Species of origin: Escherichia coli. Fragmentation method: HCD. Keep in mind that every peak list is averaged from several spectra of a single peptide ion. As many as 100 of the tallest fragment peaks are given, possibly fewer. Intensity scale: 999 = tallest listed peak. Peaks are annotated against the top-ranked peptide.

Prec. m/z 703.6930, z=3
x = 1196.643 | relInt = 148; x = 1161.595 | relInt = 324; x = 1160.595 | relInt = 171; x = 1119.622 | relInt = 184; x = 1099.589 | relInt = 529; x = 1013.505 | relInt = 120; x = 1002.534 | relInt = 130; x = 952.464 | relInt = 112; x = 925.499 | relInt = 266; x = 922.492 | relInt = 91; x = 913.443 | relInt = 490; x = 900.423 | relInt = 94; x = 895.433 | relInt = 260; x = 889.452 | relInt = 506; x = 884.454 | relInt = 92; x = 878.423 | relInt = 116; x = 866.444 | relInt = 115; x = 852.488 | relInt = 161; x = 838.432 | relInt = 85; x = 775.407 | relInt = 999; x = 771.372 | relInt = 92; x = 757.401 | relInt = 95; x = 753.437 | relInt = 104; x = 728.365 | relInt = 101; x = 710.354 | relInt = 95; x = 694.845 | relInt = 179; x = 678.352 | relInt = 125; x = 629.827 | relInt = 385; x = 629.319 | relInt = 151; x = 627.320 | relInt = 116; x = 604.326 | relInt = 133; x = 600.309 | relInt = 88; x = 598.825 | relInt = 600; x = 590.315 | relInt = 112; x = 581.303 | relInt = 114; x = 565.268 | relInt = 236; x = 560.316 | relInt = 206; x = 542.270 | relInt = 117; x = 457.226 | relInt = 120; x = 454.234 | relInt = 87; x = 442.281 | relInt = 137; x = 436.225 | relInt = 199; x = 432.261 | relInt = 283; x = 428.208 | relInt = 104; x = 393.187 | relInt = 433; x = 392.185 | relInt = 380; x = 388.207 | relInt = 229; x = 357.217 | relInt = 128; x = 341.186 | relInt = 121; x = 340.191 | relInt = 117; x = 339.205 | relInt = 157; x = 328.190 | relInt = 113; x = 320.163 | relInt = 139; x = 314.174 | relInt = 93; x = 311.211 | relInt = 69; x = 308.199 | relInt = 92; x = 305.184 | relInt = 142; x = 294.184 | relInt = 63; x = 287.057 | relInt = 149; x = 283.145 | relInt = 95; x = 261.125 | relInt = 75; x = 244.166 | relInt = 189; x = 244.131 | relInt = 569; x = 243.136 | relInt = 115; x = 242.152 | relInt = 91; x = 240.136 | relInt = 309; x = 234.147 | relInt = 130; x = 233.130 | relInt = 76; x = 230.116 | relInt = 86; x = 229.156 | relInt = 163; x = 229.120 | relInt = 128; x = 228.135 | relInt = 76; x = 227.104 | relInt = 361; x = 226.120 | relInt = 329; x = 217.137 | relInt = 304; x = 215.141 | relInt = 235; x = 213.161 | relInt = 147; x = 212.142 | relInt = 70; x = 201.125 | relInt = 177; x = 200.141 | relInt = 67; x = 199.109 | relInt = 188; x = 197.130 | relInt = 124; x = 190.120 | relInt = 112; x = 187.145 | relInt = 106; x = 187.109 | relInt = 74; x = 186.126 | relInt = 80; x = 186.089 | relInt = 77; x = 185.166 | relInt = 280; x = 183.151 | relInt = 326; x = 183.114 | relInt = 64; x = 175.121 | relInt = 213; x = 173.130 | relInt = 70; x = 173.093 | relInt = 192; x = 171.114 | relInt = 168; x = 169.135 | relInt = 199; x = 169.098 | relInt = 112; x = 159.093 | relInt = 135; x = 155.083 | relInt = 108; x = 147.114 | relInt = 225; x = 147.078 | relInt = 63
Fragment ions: 147.114 y1, 234.147 y2, 305.184 y3, 436.225 y4, 565.268 y5, 678.352 y6, 775.407 y7, 388.207 y7²⁺, 889.452 y8, 1002.534 y9, 1099.589 y10, 1196.643 y11, 598.825 y11²⁺, 244.131 b3, 357.217 b4, 600.309 b6, 728.365 b7, 913.443 b10, 757.401 y7-H2O, 590.315 y11-NH3²⁺, 226.120 b3-H2O, 339.205 b4-H2O, 710.354 b7-H2O, 895.433 b10-H2O, 186.089 internal AGG, 283.145 internal AGGP, 308.199 internal PPL, 340.191 internal PIE, 454.234 internal NPIE, 542.270 internal PIEMA
Best hit: AATLQDQAGGPPLNPIEMASK, almost certain
PTMs: none | Matched intensity: 40% | Cleavages seen: 15 of 20 | Source protein: Cytochrome c peroxidase Ccp (ccp, P37197) | Protein positions: 254-274